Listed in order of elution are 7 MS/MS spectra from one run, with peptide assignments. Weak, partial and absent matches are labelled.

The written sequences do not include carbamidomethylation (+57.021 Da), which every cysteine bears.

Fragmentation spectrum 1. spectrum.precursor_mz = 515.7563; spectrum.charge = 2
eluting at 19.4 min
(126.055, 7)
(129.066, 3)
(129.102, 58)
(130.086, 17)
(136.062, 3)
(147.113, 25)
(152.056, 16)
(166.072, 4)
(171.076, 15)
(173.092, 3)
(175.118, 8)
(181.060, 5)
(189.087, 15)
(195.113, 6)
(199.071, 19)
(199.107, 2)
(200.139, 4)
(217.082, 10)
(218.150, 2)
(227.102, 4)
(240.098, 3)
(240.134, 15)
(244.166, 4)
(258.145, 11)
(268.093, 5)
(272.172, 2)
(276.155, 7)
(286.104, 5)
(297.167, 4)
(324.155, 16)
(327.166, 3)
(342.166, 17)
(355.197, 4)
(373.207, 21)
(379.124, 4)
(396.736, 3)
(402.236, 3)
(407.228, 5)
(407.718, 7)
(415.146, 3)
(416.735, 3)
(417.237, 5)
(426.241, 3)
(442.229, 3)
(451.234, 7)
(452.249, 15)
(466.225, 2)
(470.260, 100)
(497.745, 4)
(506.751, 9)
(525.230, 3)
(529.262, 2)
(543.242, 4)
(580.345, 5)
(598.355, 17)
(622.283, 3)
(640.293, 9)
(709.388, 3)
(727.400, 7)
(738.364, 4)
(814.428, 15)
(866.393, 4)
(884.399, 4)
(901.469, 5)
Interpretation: ESSEKPPEK (99%)
Modified residues: none | Elemental formula: C43H71N11O18 | Protein: Microtubule-associated protein 1A (MAP1A, P78559) | Precursor neutral mass: 1029.498 Da
Peak annotations:
(126.055, 7) <none>
(129.066, 3) <none>
(129.102, 58) <y1-H2O>
(130.086, 17) <y1-NH3>
(136.062, 3) <none>
(147.113, 25) <y1>
(152.056, 16) <none>
(166.072, 4) <none>
(171.076, 15) <none>
(173.092, 3) <none>
(175.118, 8) <none>
(181.060, 5) <none>
(189.087, 15) <a2>
(195.113, 6) <int. PP>
(199.071, 19) <b2-H2O>
(199.107, 2) <int. PE-CO>
(200.139, 4) <none>
(217.082, 10) <b2>
(218.150, 2) <none>
(227.102, 4) <int. PE>
(240.098, 3) <none>
(240.134, 15) <none>
(244.166, 4) <none>
(258.145, 11) <y2-H2O>
(268.093, 5) <none>
(272.172, 2) <none>
(276.155, 7) <y2>
(286.104, 5) <b3-H2O>
(297.167, 4) <none>
(324.155, 16) <int. PPE>
(327.166, 3) <none>
(342.166, 17) <none>
(355.197, 4) <y3-H2O>
(373.207, 21) <y3>
(379.124, 4) <none>
(396.736, 3) <none>
(402.236, 3) <none>
(407.228, 5) <none>
(407.718, 7) <y7++>
(415.146, 3) <b4-H2O>
(416.735, 3) <none>
(417.237, 5) <none>
(426.241, 3) <none>
(442.229, 3) <y8-H2O++>
(451.234, 7) <y8++>
(452.249, 15) <y4-H2O>
(466.225, 2) <none>
(470.260, 100) <y4>
(497.745, 4) <none>
(506.751, 9) <prec-H2O++>
(525.230, 3) <none>
(529.262, 2) <none>
(543.242, 4) <b5-H2O>
(580.345, 5) <y5-H2O>
(598.355, 17) <y5>
(622.283, 3) <none>
(640.293, 9) <b6-H2O>
(709.388, 3) <y6-H2O>
(727.400, 7) <y6>
(738.364, 4) <none>
(814.428, 15) <y7>
(866.393, 4) <b8-H2O>
(884.399, 4) <b8>
(901.469, 5) <y8>

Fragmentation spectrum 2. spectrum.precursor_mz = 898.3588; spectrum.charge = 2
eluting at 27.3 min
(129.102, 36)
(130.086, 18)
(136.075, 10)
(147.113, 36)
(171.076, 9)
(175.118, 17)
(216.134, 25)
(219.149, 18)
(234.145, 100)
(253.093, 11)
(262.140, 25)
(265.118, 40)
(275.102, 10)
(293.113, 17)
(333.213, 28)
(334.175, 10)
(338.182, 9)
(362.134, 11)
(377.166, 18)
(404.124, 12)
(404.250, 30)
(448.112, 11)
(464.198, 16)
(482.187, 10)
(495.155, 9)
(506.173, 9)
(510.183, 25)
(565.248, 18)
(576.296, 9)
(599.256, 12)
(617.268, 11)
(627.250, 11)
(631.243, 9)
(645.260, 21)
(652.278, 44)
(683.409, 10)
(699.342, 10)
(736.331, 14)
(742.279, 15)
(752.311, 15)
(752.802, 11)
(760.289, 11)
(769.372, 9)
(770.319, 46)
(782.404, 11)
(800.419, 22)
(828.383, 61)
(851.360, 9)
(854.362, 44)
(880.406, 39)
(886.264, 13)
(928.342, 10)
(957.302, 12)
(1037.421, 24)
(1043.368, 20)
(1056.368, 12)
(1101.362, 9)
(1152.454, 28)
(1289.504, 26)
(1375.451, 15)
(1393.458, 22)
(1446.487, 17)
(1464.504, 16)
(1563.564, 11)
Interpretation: EYSQHNGEDCGDAVSK (99%)
Modified residues: only the fixed ones | Elemental formula: C71H106N22O31S | Protein: Calmodulin-regulated spectrin-associated protein 1 (CAMSAP1, Q5T5Y3) | Precursor neutral mass: 1794.703 Da
Peak annotations:
(129.102, 36) <y1-H2O>
(130.086, 18) <y1-NH3>
(136.075, 10) <Imm-Y>
(147.113, 36) <y1>
(171.076, 9) <none>
(175.118, 17) <none>
(216.134, 25) <y2-H2O>
(219.149, 18) <none>
(234.145, 100) <y2>
(253.093, 11) <none>
(262.140, 25) <none>
(265.118, 40) <a2>
(275.102, 10) <b2-H2O>
(293.113, 17) <b2>
(333.213, 28) <y3>
(334.175, 10) <none>
(338.182, 9) <none>
(362.134, 11) <b3-H2O>
(377.166, 18) <none>
(404.124, 12) <int. CGDA>
(404.250, 30) <y4>
(448.112, 11) <int. DCGD>
(464.198, 16) <none>
(482.187, 10) <y9-NH3++>
(495.155, 9) <none>
(506.173, 9) <none>
(510.183, 25) <none>
(565.248, 18) <none>
(576.296, 9) <y6>
(599.256, 12) <none>
(617.268, 11) <a5>
(627.250, 11) <b5-H2O>
(631.243, 9) <none>
(645.260, 21) <b5>
(652.278, 44) <none>
(683.409, 10) <none>
(699.342, 10) <none>
(736.331, 14) <y7>
(742.279, 15) <b6-NH3>
(752.311, 15) <y14++>
(752.802, 11) <none>
(760.289, 11) <none>
(769.372, 9) <none>
(770.319, 46) <none>
(782.404, 11) <none>
(800.419, 22) <none>
(828.383, 61) <none>
(851.360, 9) <y8>
(854.362, 44) <none>
(880.406, 39) <none>
(886.264, 13) <none>
(928.342, 10) <b8-NH3>
(957.302, 12) <none>
(1037.421, 24) <y10>
(1043.368, 20) <b9-NH3>
(1056.368, 12) <none>
(1101.362, 9) <none>
(1152.454, 28) <none>
(1289.504, 26) <none>
(1375.451, 15) <b12-NH3>
(1393.458, 22) <none>
(1446.487, 17) <b13-NH3>
(1464.504, 16) <none>
(1563.564, 11) <none>

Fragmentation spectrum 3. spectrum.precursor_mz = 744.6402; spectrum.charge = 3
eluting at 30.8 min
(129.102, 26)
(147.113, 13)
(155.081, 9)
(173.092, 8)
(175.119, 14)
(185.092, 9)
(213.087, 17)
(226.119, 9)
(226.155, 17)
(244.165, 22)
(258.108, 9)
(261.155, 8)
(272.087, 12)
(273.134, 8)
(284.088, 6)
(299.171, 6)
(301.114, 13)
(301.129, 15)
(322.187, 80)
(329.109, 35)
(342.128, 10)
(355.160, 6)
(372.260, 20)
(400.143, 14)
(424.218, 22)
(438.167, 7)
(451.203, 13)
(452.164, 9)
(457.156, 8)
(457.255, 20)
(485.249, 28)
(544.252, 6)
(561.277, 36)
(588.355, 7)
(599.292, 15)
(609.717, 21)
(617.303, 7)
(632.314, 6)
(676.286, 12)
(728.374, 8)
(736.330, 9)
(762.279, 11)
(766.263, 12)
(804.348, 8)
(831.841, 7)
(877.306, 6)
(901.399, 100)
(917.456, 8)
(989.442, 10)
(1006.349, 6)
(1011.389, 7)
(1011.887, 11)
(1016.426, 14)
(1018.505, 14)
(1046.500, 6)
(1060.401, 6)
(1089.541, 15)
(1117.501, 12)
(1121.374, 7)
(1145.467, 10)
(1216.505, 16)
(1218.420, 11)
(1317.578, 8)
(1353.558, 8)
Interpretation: IPDEN[+0.9840]GHDHAEDPQDEQER (99%)
Modified residues: deamidation on N5 | Elemental formula: C89H130N28O40 | Protein: Ankyrin-2 (ANK2, Q01484) | Precursor neutral mass: 2230.899 Da
Peak annotations:
(129.102, 26) <none>
(147.113, 13) <none>
(155.081, 9) <none>
(173.092, 8) <none>
(175.119, 14) <y1>
(185.092, 9) <none>
(213.087, 17) <none>
(226.119, 9) <none>
(226.155, 17) <none>
(244.165, 22) <none>
(258.108, 9) <none>
(261.155, 8) <none>
(272.087, 12) <none>
(273.134, 8) <none>
(284.088, 6) <none>
(299.171, 6) <none>
(301.114, 13) <none>
(301.129, 15) <none>
(322.187, 80) <none>
(329.109, 35) <none>
(342.128, 10) <int. PDE>
(355.160, 6) <none>
(372.260, 20) <none>
(400.143, 14) <none>
(424.218, 22) <none>
(438.167, 7) <none>
(451.203, 13) <y7++>
(452.164, 9) <none>
(457.156, 8) <int. PDEN[+0.9840]>
(457.255, 20) <none>
(485.249, 28) <none>
(544.252, 6) <none>
(561.277, 36) <none>
(588.355, 7) <none>
(599.292, 15) <none>
(609.717, 21) <none>
(617.303, 7) <none>
(632.314, 6) <none>
(676.286, 12) <y5>
(728.374, 8) <none>
(736.330, 9) <none>
(762.279, 11) <none>
(766.263, 12) <none>
(804.348, 8) <y6>
(831.841, 7) <y14++>
(877.306, 6) <none>
(901.399, 100) <y7>
(917.456, 8) <none>
(989.442, 10) <none>
(1006.349, 6) <none>
(1011.389, 7) <y17++>
(1011.887, 11) <y17++ 13C>
(1016.426, 14) <none>
(1018.505, 14) <none>
(1046.500, 6) <none>
(1060.401, 6) <none>
(1089.541, 15) <none>
(1117.501, 12) <none>
(1121.374, 7) <none>
(1145.467, 10) <y9>
(1216.505, 16) <none>
(1218.420, 11) <none>
(1317.578, 8) <none>
(1353.558, 8) <y11>

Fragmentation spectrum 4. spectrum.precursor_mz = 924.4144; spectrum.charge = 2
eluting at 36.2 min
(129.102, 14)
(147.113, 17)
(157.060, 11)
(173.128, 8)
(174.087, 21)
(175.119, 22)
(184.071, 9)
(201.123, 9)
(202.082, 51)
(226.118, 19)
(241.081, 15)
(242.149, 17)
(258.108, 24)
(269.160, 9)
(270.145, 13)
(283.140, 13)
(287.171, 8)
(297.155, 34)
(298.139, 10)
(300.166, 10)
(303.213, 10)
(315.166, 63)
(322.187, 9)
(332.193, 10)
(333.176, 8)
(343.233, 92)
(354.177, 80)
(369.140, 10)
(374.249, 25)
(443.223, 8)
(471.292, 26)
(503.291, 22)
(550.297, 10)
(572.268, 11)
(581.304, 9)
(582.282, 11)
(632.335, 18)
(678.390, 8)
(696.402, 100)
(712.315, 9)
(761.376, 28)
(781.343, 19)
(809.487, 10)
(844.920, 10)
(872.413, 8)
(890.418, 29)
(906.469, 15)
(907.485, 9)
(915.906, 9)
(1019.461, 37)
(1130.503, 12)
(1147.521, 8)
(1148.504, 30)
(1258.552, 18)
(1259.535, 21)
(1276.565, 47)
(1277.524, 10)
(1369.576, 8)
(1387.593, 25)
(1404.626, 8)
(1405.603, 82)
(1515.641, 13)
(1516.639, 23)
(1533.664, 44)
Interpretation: NSLQEQQ[+0.9840]EEEEEARK (70%) / NSLQEQ[+0.9840]QEEEEEARK (30%)
Positional isomers that this scan does not fully resolve.
Protein: Myosin-10 (MYH10, P35580) | Precursor neutral mass: 1846.814 Da
Peak annotations under the best match:
(129.102, 14) <y1-H2O>
(147.113, 17) <y1>
(157.060, 11) <none>
(173.128, 8) <int. SL-CO>
(174.087, 21) <a2>
(175.119, 22) <none>
(184.071, 9) <b2-H2O>
(201.123, 9) <int. SL>
(202.082, 51) <b2>
(226.118, 19) <none>
(241.081, 15) <none>
(242.149, 17) <int. LQ>
(258.108, 24) <int. QE>
(269.160, 9) <none>
(270.145, 13) <none>
(283.140, 13) <none>
(287.171, 8) <a3>
(297.155, 34) <b3-H2O>
(298.139, 10) <b3-NH3>
(300.166, 10) <none>
(303.213, 10) <y2>
(315.166, 63) <b3>
(322.187, 9) <none>
(332.193, 10) <none>
(333.176, 8) <none>
(343.233, 92) <none>
(354.177, 80) <none>
(369.140, 10) <none>
(374.249, 25) <y3>
(443.223, 8) <b4>
(471.292, 26) <none>
(503.291, 22) <y4>
(550.297, 10) <none>
(572.268, 11) <b5>
(581.304, 9) <none>
(582.282, 11) <none>
(632.335, 18) <y5>
(678.390, 8) <none>
(696.402, 100) <none>
(712.315, 9) <none>
(761.376, 28) <y6>
(781.343, 19) <none>
(809.487, 10) <none>
(844.920, 10) <none>
(872.413, 8) <y7-H2O>
(890.418, 29) <y7>
(906.469, 15) <none>
(907.485, 9) <none>
(915.906, 9) <prec-NH3++>
(1019.461, 37) <y8>
(1130.503, 12) <y9-H2O>
(1147.521, 8) <none>
(1148.504, 30) <y9>
(1258.552, 18) <y10-H2O>
(1259.535, 21) <y10-NH3>
(1276.565, 47) <y10>
(1277.524, 10) <none>
(1369.576, 8) <none>
(1387.593, 25) <y11-H2O>
(1404.626, 8) <none>
(1405.603, 82) <y11>
(1515.641, 13) <y12-H2O>
(1516.639, 23) <y12-NH3>
(1533.664, 44) <y12>

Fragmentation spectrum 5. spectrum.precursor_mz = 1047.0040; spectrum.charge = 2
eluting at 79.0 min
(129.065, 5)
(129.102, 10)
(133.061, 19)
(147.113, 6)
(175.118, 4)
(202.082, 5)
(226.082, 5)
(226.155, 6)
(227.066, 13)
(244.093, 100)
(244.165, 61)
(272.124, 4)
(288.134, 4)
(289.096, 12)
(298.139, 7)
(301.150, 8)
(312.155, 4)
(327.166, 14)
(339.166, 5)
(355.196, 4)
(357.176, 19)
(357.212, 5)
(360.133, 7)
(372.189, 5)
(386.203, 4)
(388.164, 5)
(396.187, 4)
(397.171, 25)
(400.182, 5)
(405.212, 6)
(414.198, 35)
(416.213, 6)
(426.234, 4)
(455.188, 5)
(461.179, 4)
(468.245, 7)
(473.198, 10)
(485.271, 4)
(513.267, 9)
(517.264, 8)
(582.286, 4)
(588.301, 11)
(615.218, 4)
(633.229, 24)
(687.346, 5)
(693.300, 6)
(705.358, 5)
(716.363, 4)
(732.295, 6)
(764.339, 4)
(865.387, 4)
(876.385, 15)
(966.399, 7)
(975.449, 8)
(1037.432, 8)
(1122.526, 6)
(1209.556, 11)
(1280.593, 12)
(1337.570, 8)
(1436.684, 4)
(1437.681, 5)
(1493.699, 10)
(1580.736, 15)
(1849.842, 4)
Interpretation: DQIGVSGGVASFVCQATGDPK (99%)
Modified residues: only the fixed ones | Elemental formula: C88H141N25O32S | Protein: Receptor-type tyrosine-protein phosphatase S (PTPRS, Q13332) | Precursor neutral mass: 2091.993 Da
Peak annotations:
(129.065, 5) <none>
(129.102, 10) <y1-H2O>
(133.061, 19) <none>
(147.113, 6) <y1>
(175.118, 4) <none>
(202.082, 5) <int. SGG>
(226.082, 5) <b2-H2O>
(226.155, 6) <y2-H2O>
(227.066, 13) <b2-NH3>
(244.093, 100) <b2>
(244.165, 61) <y2>
(272.124, 4) <none>
(288.134, 4) <none>
(289.096, 12) <int. CQ>
(298.139, 7) <none>
(301.150, 8) <int. QAT>
(312.155, 4) <none>
(327.166, 14) <none>
(339.166, 5) <b3-H2O>
(355.196, 4) <none>
(357.176, 19) <b3>
(357.212, 5) <int. IGVS>
(360.133, 7) <int. CQA>
(372.189, 5) <none>
(386.203, 4) <a4>
(388.164, 5) <int. VCQ>
(396.187, 4) <b4-H2O>
(397.171, 25) <b4-NH3>
(400.182, 5) <none>
(405.212, 6) <int. VASF>
(414.198, 35) <b4>
(416.213, 6) <y4>
(426.234, 4) <none>
(455.188, 5) <none>
(461.179, 4) <int. CQAT>
(468.245, 7) <none>
(473.198, 10) <none>
(485.271, 4) <a5>
(513.267, 9) <b5>
(517.264, 8) <y5>
(582.286, 4) <b6-H2O>
(588.301, 11) <y6>
(615.218, 4) <none>
(633.229, 24) <none>
(687.346, 5) <none>
(693.300, 6) <none>
(705.358, 5) <none>
(716.363, 4) <y7>
(732.295, 6) <none>
(764.339, 4) <none>
(865.387, 4) <none>
(876.385, 15) <y8>
(966.399, 7) <none>
(975.449, 8) <y9>
(1037.432, 8) <none>
(1122.526, 6) <y10>
(1209.556, 11) <y11>
(1280.593, 12) <y12>
(1337.570, 8) <none>
(1436.684, 4) <y14>
(1437.681, 5) <y14 13C>
(1493.699, 10) <y15>
(1580.736, 15) <y16>
(1849.842, 4) <b19>

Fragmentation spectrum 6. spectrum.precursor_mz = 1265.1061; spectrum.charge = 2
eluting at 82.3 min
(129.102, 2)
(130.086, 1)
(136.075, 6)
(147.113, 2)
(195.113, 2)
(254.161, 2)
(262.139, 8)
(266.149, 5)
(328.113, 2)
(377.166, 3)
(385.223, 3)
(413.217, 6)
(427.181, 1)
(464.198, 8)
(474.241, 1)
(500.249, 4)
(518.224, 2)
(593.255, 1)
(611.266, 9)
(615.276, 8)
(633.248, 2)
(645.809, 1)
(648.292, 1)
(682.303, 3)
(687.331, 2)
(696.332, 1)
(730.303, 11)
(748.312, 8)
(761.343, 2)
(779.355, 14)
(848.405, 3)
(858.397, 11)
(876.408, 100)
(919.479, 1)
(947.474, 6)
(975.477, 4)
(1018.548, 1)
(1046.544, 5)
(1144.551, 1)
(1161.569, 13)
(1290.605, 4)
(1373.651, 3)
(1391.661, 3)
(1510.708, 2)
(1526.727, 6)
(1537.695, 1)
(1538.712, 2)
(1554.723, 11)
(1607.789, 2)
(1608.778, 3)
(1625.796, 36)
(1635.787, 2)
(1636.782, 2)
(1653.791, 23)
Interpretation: RPCFSSLVVDETYVPPAFSDDK (99%)
Modified residues: only the fixed ones | Elemental formula: C113H169N27O37S | Protein: Alpha-fetoprotein (AFP, P02771) | Precursor neutral mass: 2528.198 Da
Peak annotations:
(129.102, 2) <y1-H2O>
(130.086, 1) <y1-NH3>
(136.075, 6) <Imm-Y>
(147.113, 2) <y1>
(195.113, 2) <int. PP>
(254.161, 2) <b2>
(262.139, 8) <y2>
(266.149, 5) <int. PPA>
(328.113, 2) <none>
(377.166, 3) <y3>
(385.223, 3) <none>
(413.217, 6) <int. PPAF>
(427.181, 1) <none>
(464.198, 8) <y4>
(474.241, 1) <none>
(500.249, 4) <int. PPAFS>
(518.224, 2) <int. PAFSD>
(593.255, 1) <y5-H2O>
(611.266, 9) <y5>
(615.276, 8) <int. PPAFSD>
(633.248, 2) <int. PAFSDD>
(645.809, 1) <b11++>
(648.292, 1) <b5>
(682.303, 3) <y6>
(687.331, 2) <b12-H2O++>
(696.332, 1) <b12++>
(730.303, 11) <none>
(748.312, 8) <none>
(761.343, 2) <y7-H2O>
(779.355, 14) <y7>
(848.405, 3) <b7>
(858.397, 11) <y8-H2O>
(876.408, 100) <y8>
(919.479, 1) <a8>
(947.474, 6) <b8>
(975.477, 4) <y9>
(1018.548, 1) <a9>
(1046.544, 5) <b9>
(1144.551, 1) <b10-NH3>
(1161.569, 13) <b10>
(1290.605, 4) <b11>
(1373.651, 3) <b12-H2O>
(1391.661, 3) <b12>
(1510.708, 2) <none>
(1526.727, 6) <a13>
(1537.695, 1) <b13-NH3>
(1538.712, 2) <b13-NH3 13C>
(1554.723, 11) <b13>
(1607.789, 2) <none>
(1608.778, 3) <none>
(1625.796, 36) <a14>
(1635.787, 2) <b14-H2O>
(1636.782, 2) <b14-H2O 13C>
(1653.791, 23) <b14>

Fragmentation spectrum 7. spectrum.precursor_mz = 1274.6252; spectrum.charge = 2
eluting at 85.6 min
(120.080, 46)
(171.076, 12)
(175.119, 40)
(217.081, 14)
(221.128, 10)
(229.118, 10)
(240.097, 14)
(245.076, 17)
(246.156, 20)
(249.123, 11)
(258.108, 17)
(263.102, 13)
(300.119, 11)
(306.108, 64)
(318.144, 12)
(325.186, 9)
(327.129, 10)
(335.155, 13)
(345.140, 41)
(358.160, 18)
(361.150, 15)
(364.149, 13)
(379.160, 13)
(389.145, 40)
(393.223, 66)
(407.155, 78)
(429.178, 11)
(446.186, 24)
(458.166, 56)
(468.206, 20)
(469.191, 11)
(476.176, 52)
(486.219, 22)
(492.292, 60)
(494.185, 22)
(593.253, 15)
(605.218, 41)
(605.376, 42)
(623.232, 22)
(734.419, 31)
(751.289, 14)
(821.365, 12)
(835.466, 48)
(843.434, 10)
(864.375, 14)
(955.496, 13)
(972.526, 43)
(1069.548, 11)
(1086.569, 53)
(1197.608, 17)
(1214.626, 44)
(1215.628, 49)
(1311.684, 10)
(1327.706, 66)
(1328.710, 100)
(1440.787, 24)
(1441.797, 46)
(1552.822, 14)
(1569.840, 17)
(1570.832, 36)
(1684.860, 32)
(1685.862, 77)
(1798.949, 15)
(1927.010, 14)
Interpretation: [+43.0058]-DFTSEQIDEILQNHTEIVFAR (99%)
Modified residues: carbamylation on the N-terminus | Elemental formula: C111H170N30O39 | Protein: Sodium/potassium-transporting ATPase subunit alpha-3 (ATP1A3, P13637) | Precursor neutral mass: 2547.236 Da
Peak annotations:
(120.080, 46) <Imm-F>
(171.076, 12) <none>
(175.119, 40) <y1>
(217.081, 14) <int. SE>
(221.128, 10) <int. FT-CO>
(229.118, 10) <int. ID>
(240.097, 14) <int. EQ-H2O>
(245.076, 17) <int. DE>
(246.156, 20) <y2>
(249.123, 11) <int. FT>
(258.108, 17) <int. EQ>
(263.102, 13) <none>
(300.119, 11) <none>
(306.108, 64) <b2>
(318.144, 12) <none>
(325.186, 9) <none>
(327.129, 10) <int. SEQ-H2O>
(335.155, 13) <none>
(345.140, 41) <int. SEQ>
(358.160, 18) <int. IDE>
(361.150, 15) <none>
(364.149, 13) <none>
(379.160, 13) <a3>
(389.145, 40) <b3-H2O>
(393.223, 66) <y3>
(407.155, 78) <b3>
(429.178, 11) <none>
(446.186, 24) <int. TSEQ>
(458.166, 56) <none>
(468.206, 20) <none>
(469.191, 11) <none>
(476.176, 52) <b4-H2O>
(486.219, 22) <int. EQID>
(492.292, 60) <y4>
(494.185, 22) <b4>
(593.253, 15) <none>
(605.218, 41) <b5-H2O>
(605.376, 42) <y5>
(623.232, 22) <b5>
(734.419, 31) <y6>
(751.289, 14) <b6>
(821.365, 12) <none>
(835.466, 48) <y7>
(843.434, 10) <none>
(864.375, 14) <b7>
(955.496, 13) <y8-NH3>
(972.526, 43) <y8>
(1069.548, 11) <y9-NH3>
(1086.569, 53) <y9>
(1197.608, 17) <y10-NH3>
(1214.626, 44) <y10>
(1215.628, 49) <y10 13C>
(1311.684, 10) <none>
(1327.706, 66) <y11>
(1328.710, 100) <y11 13C>
(1440.787, 24) <y12>
(1441.797, 46) <none>
(1552.822, 14) <y13-NH3>
(1569.840, 17) <y13>
(1570.832, 36) <none>
(1684.860, 32) <y14>
(1685.862, 77) <none>
(1798.949, 15) <none>
(1927.010, 14) <none>

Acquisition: Source organism: Homo sapiens. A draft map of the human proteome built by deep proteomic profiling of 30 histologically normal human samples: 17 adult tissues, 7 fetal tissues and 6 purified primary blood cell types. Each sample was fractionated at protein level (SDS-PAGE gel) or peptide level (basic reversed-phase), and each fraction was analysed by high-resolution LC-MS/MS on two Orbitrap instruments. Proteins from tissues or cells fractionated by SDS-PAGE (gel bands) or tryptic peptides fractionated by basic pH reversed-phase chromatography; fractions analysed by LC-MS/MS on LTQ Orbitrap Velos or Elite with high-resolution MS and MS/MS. The proteins had been digested by trypsin. Peptide fragmentation: HCD.